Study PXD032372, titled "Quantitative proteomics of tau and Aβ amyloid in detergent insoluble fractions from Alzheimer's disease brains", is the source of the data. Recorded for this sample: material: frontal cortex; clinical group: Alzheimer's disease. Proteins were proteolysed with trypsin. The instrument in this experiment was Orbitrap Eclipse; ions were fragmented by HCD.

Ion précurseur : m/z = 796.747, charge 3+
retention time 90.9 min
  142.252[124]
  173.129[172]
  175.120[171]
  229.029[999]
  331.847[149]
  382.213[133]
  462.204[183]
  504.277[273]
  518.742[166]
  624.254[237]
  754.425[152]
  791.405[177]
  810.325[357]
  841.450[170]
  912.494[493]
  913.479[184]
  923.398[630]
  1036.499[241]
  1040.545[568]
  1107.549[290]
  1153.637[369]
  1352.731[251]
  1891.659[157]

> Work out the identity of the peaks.
y1 (175.12), y4 (504.28), y6 (754.43), y7 (841.45), y8 (912.49), y9 (1040.55), y10 (1153.64), y12 (1352.73), b5 (624.25), b7 (810.33), b8 (923.40), b8++ (462.20), b9 (1036.50), b9++ (518.74), b10 (1107.55)

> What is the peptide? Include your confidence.
1. HEEEVADLLAQIQASHITVER 0.99

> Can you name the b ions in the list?
b5, b7, b8, b9 and b10.